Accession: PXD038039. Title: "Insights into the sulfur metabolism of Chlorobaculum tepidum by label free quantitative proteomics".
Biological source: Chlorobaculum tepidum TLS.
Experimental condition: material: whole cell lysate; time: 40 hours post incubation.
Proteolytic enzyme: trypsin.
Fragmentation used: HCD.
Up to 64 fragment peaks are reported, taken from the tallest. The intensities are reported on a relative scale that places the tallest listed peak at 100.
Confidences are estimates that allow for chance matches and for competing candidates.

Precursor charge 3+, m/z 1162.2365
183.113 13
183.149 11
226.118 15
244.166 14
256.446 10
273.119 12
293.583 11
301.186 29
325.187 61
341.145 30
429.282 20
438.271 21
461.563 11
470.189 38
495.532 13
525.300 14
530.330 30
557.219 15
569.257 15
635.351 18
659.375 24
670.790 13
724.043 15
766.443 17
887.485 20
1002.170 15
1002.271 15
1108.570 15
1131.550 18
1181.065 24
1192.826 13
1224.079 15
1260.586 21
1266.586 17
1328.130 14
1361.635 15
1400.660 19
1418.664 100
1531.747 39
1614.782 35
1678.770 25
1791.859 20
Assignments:
244.166  y2
301.186  y3
429.282  y4
530.330  y5
659.375  y6
887.485  y8
1131.550  y10
1260.586  y11
1361.635  y12
1418.664  y13
1531.747  y14
1678.770  y15
1791.859  y16
1224.079  y22^2
766.443  b7
1400.660  y13-H2O
1614.782  y15-CH4SO
183.113  b2-H2O
635.351  b6-H2O
1108.570  b11-NH3
226.118  internal QP
273.119  internal SNA
325.187  internal PLN
341.145  internal PQD
438.271  internal PLNI
470.189  internal PQDE
525.300  internal PLNIS
569.257  internal PQDEV
ID: LSQPLNISNASPQDEVIM[+15.9949]LGTEEDLDETKGPK
Chance of being right: 90%
Formula: C147H242N38O57S
Calculated mass: 3483.6927 Da
Precursor mass error: -1.4 ppm
Intensity explained: 78%
Bond coverage: 15 of 31
Order taken from the database: L1-I7, S8-A10, S11-V16, E23-D24, L25-D26, P31-K32